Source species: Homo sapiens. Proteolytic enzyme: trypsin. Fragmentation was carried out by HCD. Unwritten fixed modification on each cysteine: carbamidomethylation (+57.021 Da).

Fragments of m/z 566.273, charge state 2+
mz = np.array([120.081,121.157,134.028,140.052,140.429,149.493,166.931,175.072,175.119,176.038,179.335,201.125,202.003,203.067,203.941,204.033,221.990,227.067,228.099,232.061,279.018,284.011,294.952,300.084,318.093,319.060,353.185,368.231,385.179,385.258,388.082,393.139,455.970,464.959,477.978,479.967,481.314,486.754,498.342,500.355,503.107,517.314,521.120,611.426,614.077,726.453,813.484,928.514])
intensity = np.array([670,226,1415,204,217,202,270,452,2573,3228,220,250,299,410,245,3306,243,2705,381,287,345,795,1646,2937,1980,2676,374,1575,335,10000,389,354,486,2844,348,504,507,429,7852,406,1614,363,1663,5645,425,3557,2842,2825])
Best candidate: [Carbamyl]-CDSDILPLR
ID confidence: highly likely, 90%
PTMs: carbamylation on the N-terminus | Chemical formula: C46H78N14O17S | Monoisotopic mass: 1130.5390 Da | Intensity explained: 59% | Protein match: Leucine-rich repeat-containing protein 15 (LRRC15, Q8TF66) | Location: 427-435 | Species: Homo sapiens | Observed mass: 1130.531 Da | Order not shown by the fragments: P7-L8
Assigned peaks: 175.07 int(DS-CO); 175.12 y1; 203.07 int(DS); 300.08 int(DSD-H2O); 318.09 int(DSD); 368.23 y3-NH3; 385.26 y3; 481.31 y4-NH3; 498.34 y4; 611.43 y5; 726.45 y6; 813.48 y7; 928.51 y8